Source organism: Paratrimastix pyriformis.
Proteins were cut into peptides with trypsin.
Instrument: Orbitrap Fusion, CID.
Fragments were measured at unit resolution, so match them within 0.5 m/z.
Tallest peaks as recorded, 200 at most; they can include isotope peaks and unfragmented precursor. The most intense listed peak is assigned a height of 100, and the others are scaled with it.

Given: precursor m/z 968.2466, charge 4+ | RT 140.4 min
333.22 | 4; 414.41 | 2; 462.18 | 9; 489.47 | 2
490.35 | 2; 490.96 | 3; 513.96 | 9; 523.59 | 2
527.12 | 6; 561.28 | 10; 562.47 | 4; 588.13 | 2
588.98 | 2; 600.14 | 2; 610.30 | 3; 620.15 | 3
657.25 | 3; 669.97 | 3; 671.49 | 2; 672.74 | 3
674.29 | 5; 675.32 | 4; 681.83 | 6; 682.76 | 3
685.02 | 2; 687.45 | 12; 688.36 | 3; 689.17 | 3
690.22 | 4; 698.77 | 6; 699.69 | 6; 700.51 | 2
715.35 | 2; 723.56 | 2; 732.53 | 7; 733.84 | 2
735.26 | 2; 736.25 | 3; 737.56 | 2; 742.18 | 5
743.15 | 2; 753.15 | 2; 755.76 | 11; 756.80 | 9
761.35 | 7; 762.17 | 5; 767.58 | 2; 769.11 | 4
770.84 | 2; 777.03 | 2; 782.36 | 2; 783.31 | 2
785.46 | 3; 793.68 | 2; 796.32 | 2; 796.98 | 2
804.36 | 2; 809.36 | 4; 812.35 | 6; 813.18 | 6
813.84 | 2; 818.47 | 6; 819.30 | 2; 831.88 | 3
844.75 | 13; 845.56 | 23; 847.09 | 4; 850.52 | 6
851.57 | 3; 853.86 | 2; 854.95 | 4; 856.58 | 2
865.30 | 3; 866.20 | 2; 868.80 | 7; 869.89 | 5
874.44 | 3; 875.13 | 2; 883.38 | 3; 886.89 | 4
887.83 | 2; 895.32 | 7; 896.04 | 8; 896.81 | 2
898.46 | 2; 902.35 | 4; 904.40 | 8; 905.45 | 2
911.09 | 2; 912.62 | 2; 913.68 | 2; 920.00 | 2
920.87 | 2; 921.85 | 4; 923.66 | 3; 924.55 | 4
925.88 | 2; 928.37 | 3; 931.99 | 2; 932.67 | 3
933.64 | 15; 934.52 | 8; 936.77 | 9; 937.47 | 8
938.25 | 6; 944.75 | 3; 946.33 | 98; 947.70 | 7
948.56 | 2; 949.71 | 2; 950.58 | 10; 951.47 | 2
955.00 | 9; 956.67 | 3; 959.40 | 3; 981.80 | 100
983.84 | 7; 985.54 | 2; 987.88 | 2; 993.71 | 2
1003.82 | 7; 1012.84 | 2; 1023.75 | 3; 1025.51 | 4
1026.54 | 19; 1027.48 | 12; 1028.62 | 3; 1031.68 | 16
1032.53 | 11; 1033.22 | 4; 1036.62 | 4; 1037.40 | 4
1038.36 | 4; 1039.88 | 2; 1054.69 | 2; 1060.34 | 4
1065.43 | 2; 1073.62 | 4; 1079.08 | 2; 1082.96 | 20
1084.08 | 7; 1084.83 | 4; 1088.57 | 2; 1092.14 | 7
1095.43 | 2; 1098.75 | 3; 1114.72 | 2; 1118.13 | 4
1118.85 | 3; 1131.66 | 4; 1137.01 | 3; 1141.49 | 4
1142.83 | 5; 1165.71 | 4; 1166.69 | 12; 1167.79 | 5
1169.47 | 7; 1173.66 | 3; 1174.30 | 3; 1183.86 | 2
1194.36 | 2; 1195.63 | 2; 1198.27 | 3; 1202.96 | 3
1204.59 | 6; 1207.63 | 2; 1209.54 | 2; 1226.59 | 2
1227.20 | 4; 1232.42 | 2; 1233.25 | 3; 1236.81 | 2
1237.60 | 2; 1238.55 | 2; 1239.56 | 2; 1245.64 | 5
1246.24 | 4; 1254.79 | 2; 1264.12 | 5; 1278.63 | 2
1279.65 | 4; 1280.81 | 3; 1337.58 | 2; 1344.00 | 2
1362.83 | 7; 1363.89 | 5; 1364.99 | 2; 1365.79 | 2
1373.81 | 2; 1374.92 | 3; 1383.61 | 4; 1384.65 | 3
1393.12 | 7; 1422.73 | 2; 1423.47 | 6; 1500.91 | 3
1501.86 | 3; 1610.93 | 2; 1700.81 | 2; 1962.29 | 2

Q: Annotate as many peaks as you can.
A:
m/z 333.22: y3
m/z 462.18: y4
m/z 513.96: b7 2+
m/z 561.28: y5
m/z 562.47: y5 13C
m/z 674.29: y6
m/z 687.45: b4
m/z 688.36: b4 13C
m/z 761.35: y7
m/z 874.44: y8
m/z 904.40: b16 2+
m/z 946.33: b17-H2O 2+
m/z 955.00: b17 2+
m/z 981.80: y18 2+
m/z 985.54: y9-H2O
m/z 1026.54: b7
m/z 1027.48: b7 13C
m/z 1082.96: y20 2+
m/z 1166.69: y10
m/z 1167.79: y10 13C

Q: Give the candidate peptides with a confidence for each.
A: [+229.1629]-IAIC[+57.0215]PNQPPTAAATATTPPASSC[+57.0215]PVYELSIVEASR
Match probability: 99%

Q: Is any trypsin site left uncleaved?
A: Missed sites: 0.

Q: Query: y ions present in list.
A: y3, y4, y5, y6, y7, y8, y10, y18 and y20.

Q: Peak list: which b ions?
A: b4, b7, b16 and b17.